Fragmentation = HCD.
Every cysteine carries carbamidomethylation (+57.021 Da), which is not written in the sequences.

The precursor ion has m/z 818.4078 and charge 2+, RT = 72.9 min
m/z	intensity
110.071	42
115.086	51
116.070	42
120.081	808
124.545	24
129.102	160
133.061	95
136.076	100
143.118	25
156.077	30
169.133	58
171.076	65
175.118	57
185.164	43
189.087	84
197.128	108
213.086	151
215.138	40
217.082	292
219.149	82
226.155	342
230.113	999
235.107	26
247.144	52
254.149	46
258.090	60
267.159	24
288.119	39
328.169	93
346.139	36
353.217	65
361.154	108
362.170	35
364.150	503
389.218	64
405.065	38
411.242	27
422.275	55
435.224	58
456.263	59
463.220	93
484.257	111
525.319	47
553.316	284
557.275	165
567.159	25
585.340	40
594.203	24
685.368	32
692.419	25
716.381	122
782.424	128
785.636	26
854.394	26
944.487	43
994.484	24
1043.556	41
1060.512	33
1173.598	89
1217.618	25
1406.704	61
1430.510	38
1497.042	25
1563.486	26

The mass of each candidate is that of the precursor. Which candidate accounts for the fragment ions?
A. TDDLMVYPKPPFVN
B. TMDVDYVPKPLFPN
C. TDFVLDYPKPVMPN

Option C. Totals of matched b and y ions: 2 for A, 4 for B and 13 for C.

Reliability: very strong
Assigned peaks:
mz,ion
120.081,immonium F
133.061,y1
136.076,immonium Y
169.133,internal-PV-CO
189.087,a2
197.128,internal-PV
213.086,y2-NH3
217.082,b2
219.149,internal-FV-CO
226.155,internal-PK
230.113,y2
247.144,internal-FV
328.169,internal-PVM
346.139,b3-H2O
361.154,y3
362.170,internal-DFV
364.150,b3
389.218,internal-YPK
422.275,internal-PKPV
435.224,a4
456.263,internal-KPVM
463.220,b4
553.316,internal-PKPVM
557.275,y5
685.368,y6
782.424,y7
854.394,b7
1060.512,y9
1173.598,y10
1406.704,b12